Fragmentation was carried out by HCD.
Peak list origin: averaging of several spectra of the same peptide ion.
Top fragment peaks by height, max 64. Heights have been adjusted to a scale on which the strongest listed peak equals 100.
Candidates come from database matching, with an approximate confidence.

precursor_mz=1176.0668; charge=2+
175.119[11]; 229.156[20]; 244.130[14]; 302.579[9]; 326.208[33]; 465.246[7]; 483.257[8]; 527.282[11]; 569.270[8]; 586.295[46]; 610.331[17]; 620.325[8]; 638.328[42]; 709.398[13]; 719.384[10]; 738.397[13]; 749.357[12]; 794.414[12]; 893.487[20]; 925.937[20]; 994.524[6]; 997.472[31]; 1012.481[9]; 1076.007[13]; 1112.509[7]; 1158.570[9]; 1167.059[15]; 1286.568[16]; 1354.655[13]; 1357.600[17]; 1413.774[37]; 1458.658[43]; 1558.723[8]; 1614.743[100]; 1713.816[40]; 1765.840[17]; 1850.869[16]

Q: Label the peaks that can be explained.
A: y1 at 175.12; ATA internal at 244.13; b6-H2O at 483.26; y5-NH3 at 569.27; y5 at 586.30; a7 at 610.33; b14++ at 620.33; b7 at 638.33; b8-H2O at 719.38; y6 at 749.36; b9 at 794.41; b10 at 893.49; y17++ at 925.94; b11 at 994.52; y8 at 997.47; y21++ at 1076.01; y9 at 1112.51; precursor-H2O++ at 1167.06; y11 at 1286.57; b15 at 1354.66; y12 at 1357.60; y13 at 1458.66; y15 at 1614.74; y16 at 1713.82; b18 at 1765.84; y17 at 1850.87

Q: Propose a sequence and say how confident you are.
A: SIGATAHVGVTASSDTFYPGQER, high, 99%

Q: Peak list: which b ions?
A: b7, b9, b10, b11, b14, b15 and b18.

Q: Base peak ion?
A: That's y15 at m/z 1614.743, in other words the last 15 residues (GVTASSDTFYPGQER), charge 1+.

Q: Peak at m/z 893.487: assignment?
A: The peak at m/z 893.487 is the ion b10, which here means the first 10 residues (SIGATAHVGV), charge 1+.